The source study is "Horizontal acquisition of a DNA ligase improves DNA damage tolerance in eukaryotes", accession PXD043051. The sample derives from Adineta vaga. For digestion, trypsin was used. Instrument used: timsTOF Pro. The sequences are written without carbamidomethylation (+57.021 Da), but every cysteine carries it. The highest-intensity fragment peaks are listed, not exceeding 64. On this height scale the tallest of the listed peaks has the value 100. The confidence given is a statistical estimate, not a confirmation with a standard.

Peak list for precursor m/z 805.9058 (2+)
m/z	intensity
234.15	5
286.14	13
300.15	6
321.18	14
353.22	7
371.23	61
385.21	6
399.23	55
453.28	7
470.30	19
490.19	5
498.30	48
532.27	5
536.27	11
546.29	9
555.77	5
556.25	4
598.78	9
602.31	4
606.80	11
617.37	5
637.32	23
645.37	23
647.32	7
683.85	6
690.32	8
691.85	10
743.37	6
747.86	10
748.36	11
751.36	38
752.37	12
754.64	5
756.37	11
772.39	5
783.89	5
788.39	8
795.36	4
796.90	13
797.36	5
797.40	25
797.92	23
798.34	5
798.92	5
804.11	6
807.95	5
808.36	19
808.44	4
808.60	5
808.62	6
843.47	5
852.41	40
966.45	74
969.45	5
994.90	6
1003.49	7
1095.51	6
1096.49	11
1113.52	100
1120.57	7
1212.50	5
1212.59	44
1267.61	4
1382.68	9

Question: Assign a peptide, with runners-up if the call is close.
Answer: VEGLVFNTNTSQSSK - confident, 99%

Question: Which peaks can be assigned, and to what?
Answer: 234.15 (y2); 321.18 (y3); 536.27 (y5); 637.32 (y6); 751.36 (y7); 852.41 (y8); 966.45 (y9); 1113.52 (y10); 1212.59 (y11); 606.80 (y11(2+)); 1382.68 (y13); 691.85 (y13(2+)); 756.37 (y14(2+)); 286.14 (b3); 399.23 (b4); 498.30 (b5); 645.37 (b6); 1095.51 (y10-H2O); 1096.49 (y10-NH3); 747.86 (y14-NH3(2+)); 371.23 (a4); 470.30 (a5); 617.37 (a6); 796.90 (parent-H2O(2+)); 797.40 (parent-NH3(2+)); 300.15 (EGL internal); 748.36 (y14-NH3(2+) 13C)